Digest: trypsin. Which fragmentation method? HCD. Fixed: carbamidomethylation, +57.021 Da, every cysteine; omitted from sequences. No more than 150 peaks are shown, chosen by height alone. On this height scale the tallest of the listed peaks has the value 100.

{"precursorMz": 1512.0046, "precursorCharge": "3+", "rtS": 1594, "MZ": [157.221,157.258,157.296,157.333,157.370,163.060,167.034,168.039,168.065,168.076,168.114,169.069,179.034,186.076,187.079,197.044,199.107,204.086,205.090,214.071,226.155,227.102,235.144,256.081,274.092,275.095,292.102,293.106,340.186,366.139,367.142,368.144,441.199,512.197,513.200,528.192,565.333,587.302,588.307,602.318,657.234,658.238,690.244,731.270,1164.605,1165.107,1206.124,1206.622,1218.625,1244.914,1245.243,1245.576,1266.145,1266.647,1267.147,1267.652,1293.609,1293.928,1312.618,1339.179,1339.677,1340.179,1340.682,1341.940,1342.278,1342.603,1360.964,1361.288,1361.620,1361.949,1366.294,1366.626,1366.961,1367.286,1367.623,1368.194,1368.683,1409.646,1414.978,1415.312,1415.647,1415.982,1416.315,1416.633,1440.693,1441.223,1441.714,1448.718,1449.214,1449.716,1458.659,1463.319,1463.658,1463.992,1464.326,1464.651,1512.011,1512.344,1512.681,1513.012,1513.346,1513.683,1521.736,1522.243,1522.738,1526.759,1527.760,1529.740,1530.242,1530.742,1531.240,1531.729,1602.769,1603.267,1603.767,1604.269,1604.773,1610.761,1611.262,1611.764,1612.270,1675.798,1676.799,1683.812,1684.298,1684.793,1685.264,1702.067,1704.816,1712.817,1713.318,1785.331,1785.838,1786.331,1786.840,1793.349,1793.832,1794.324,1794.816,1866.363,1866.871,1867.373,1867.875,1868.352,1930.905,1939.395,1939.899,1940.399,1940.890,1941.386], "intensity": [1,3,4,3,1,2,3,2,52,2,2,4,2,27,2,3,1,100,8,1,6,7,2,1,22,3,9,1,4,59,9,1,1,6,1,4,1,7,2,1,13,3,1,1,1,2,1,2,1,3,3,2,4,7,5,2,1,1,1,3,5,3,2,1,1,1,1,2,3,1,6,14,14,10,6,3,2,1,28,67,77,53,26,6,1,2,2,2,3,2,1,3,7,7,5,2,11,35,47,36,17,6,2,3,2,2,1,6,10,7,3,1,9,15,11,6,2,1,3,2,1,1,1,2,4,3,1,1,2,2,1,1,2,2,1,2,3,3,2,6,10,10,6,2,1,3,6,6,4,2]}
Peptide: VYPELPKPSISSNNSKPVEDK carrying about 2206 Da of N-glycan of unsettled composition
Match confidence: highly likely
Fragment assignments: HexNAc-2H2O at 168.065; HexNAc-2H2O+i at 169.069; HexNAc-H2O at 186.076; HexNAc-H2O+i at 187.079; internal PE-CO at 199.107; HexNAc at 204.086; HexNAc+i at 205.090; internal PK at 226.155; internal PE at 227.102; a2 at 235.144; NeuAc-H2O at 274.092; NeuAc-H2O+i at 275.095; NeuAc at 292.102; NeuAc+i at 293.106; internal PEL at 340.186; HexHexNAc at 366.139; HexHexNAc+i at 367.142; HexHexNAc+2i at 368.144; internal PVED at 441.199; HexHexNAcFuc at 512.197; HexHexNAcFuc+i at 513.200; Hex2HexNAc at 528.192; internal PELPK at 565.333; y5 at 587.302; y5+i at 588.307; b5 at 602.318; HexHexNAcNeuAc at 657.234; HexHexNAcNeuAc+i at 658.238; Y0²⁺ at 1164.605; Y0²⁺+i at 1165.107; Y1²⁺ at 1266.145; Y1²⁺+i at 1266.647; Y1²⁺+2i at 1267.147; Y1²⁺+3i at 1267.652; Y1+Fuc²⁺ at 1339.179; Y1+Fuc²⁺+i at 1339.677; Y1+Fuc²⁺+2i at 1340.179; Y1+Fuc²⁺+3i at 1340.682; Y3²⁺ at 1448.718; Y3²⁺+i at 1449.214; Y3²⁺+2i at 1449.716; precursor³⁺ at 1512.011; precursor³⁺+i at 1512.344; precursor³⁺+2i at 1512.681; precursor³⁺+3i at 1513.012; Y4²⁺ at 1529.740; Y4²⁺+i at 1530.242; Y4²⁺+2i at 1530.742; Y4²⁺+3i at 1531.240; Y5²⁺ at 1610.761; Y5²⁺+i at 1611.262; Y5²⁺+2i at 1611.764; Y5²⁺+3i at 1612.270